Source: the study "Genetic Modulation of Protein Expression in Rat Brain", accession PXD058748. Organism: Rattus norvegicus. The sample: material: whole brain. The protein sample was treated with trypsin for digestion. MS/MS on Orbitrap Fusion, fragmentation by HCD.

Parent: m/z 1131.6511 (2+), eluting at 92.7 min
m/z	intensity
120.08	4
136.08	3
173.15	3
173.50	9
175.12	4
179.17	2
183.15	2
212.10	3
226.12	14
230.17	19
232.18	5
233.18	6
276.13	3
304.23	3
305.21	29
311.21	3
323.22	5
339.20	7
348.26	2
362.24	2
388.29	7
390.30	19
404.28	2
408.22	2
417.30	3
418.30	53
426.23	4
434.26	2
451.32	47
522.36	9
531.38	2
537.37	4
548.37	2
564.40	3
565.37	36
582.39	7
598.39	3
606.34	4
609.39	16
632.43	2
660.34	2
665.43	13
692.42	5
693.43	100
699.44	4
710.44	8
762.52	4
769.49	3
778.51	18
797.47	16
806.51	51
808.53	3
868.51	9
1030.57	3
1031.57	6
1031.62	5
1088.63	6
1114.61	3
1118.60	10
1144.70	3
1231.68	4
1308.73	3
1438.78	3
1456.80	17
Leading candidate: [+304.2071]-LFQIPQISYASTSAK[+304.2071]
Est. probability: 0.99
Modified residues: a TMTpro tag on the N-terminus and a TMTpro tag on K15
Calculated mass: 2261.2917 Da
Precursor error: -1.8 ppm
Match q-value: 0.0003
Stretches of unproven order: P5-Q6
Peak annotations:
120.08	4	F immonium
136.08	3	Y immonium
173.15	3	none
173.50	9	none
175.12	4	none
179.17	2	none
183.15	2	none
212.10	3	none
226.12	14	int(PQ)
230.17	19	none
232.18	5	none
233.18	6	none
276.13	3	int(FQ)
304.23	3	none
305.21	29	whole tag
311.21	3	none
323.22	5	none
339.20	7	int(QIP)
348.26	2	none
362.24	2	none
388.29	7	none
390.30	19	a1
404.28	2	none
408.22	2	none
417.30	3	none
418.30	53	b1
426.23	4	int(PQIS)
434.26	2	none
451.32	47	y1
522.36	9	y2
531.38	2	none
537.37	4	a2
548.37	2	none
564.40	3	none
565.37	36	b2
582.39	7	none
598.39	3	none
606.34	4	none
609.39	16	y3
632.43	2	none
660.34	2	int(PQISYA)
665.43	13	a3
692.42	5	y4-H2O
693.43	100	b3
699.44	4	none
710.44	8	y4
762.52	4	none
769.49	3	none
778.51	18	a4
797.47	16	y5
806.51	51	b4
808.53	3	none
868.51	9	y6
1030.57	3	none
1031.57	6	y7
1031.62	5	b6
1088.63	6	none
1114.61	3	none
1118.60	10	y8
1144.70	3	b7
1231.68	4	y9
1308.73	3	none
1438.78	3	y11-H2O
1456.80	17	y11